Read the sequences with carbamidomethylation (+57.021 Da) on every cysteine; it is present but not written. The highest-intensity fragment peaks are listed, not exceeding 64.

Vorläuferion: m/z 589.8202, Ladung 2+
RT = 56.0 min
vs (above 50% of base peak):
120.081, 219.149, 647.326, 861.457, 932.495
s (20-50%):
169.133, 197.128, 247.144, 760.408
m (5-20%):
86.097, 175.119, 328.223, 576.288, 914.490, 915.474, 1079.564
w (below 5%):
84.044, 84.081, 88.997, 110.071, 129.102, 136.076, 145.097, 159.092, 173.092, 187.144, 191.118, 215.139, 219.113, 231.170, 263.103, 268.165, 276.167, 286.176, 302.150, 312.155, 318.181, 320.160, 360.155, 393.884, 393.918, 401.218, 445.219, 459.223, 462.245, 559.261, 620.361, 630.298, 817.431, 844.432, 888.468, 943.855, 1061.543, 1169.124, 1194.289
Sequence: VFATLANWTR (prob. 0.99)
PTMs: none
Molecular formula: C55H83N15O14
Matched intensity: 87%
Bonds covered: 9 of 9
Precursor neutral mass: 1177.626 Da
Peaks accounted for:
86.097 immonium L/I
120.081 immonium F
145.097 int(AT-CO)
159.092 immonium W
173.092 int(AT)
175.119 y(1)
187.144 int(TL-CO)
191.118 int(FA-CO)
197.128 int(TL-H2O)
215.139 int(TL)
219.113 int(FA)
219.149 a(2)
247.144 b(2)
268.165 int(ATL-H2O)
276.167 y(2)
286.176 int(ATL)
302.150 int(FAT-H2O)
318.181 b(3)
320.160 int(FAT)
401.218 b(4)-H2O
445.219 y(3)-NH3
462.245 y(3)
559.261 y(4)-NH3
576.288 y(4)
630.298 y(5)-NH3
647.326 y(5)
760.408 y(6)
844.432 y(7)-NH3
861.457 y(7)
914.490 y(8)-H2O
915.474 y(8)-NH3
932.495 y(8)
1061.543 y(9)-H2O
1079.564 y(9)

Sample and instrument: Species of origin: Schistosoma mansoni. Recorded for this sample: material: esophageal fragment; time: adult, 45 days after mouse infection. The proteins had been digested by trypsin.